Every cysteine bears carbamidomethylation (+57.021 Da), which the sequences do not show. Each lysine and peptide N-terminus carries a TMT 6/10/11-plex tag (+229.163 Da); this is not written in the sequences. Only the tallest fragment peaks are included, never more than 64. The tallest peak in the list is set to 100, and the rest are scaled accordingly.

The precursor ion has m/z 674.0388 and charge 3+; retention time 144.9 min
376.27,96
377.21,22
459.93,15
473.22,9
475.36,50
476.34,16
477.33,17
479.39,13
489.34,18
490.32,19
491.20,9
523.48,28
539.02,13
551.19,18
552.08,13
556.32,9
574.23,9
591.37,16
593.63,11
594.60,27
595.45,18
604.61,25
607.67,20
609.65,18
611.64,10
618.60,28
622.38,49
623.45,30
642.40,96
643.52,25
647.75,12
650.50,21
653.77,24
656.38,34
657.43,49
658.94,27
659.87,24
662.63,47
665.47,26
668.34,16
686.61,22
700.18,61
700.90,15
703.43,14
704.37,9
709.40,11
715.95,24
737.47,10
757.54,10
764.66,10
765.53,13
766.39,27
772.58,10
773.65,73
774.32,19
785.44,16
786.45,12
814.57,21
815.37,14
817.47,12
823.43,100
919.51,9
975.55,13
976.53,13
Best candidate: NLVM(+15.99)NTGPYYFVK, probability 99%
Molecular formula: C89[13C]8H148N18[15N]2O24S
Matched intensity: 33%
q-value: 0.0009
Fragment assignments:
376.27,96 "y1"
377.21,22 "y1 13C"
459.93,15 "b6(2+)"
473.22,9 "unassigned"
475.36,50 "y2"
476.34,16 "y2 13C"
477.33,17 "unassigned"
479.39,13 "unassigned"
489.34,18 "unassigned"
490.32,19 "unassigned"
491.20,9 "unassigned"
523.48,28 "y6(2+)"
539.02,13 "unassigned"
551.19,18 "unassigned"
552.08,13 "unassigned"
556.32,9 "b3"
574.23,9 "unassigned"
591.37,16 "unassigned"
593.63,11 "unassigned"
594.60,27 "unassigned"
595.45,18 "unassigned"
604.61,25 "unassigned"
607.67,20 "unassigned"
609.65,18 "unassigned"
611.64,10 "unassigned"
618.60,28 "b9(2+)"
622.38,49 "y3"
623.45,30 "unassigned"
642.40,96 "unassigned"
643.52,25 "unassigned"
647.75,12 "unassigned"
650.50,21 "unassigned"
653.77,24 "unassigned"
656.38,34 "unassigned"
657.43,49 "unassigned"
658.94,27 "unassigned"
659.87,24 "unassigned"
662.63,47 "unassigned"
665.47,26 "unassigned"
668.34,16 "parent-18(3+)"
686.61,22 "unassigned"
700.18,61 "b10(2+)"
700.90,15 "unassigned"
703.43,14 "b4"
704.37,9 "unassigned"
709.40,11 "unassigned"
715.95,24 "unassigned"
737.47,10 "unassigned"
757.54,10 "unassigned"
764.66,10 "unassigned"
765.53,13 "unassigned"
766.39,27 "unassigned"
772.58,10 "unassigned"
773.65,73 "b11(2+)"
774.32,19 "unassigned"
785.44,16 "y4"
786.45,12 "unassigned"
814.57,21 "unassigned"
815.37,14 "unassigned"
817.47,12 "b5"
823.43,100 "unassigned"
919.51,9 "unassigned"
975.55,13 "b7"
976.53,13 "unassigned"

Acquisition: organism=Homo sapiens. Experimental condition: run type: fraction series; strain: Jurkat; material: cells; health: T-cell acute lymphoblastic leukemia cell line; time: 4 hours; tmt channels: vehicle (DMSO) x3, ALV1 1 µM, ALV2 1 µM; fraction: 2. Digestion: trypsin. MS instrument: Orbitrap Fusion Lumos | fragmentation: CID. Fragment m/z values are accurate only to about 0.5.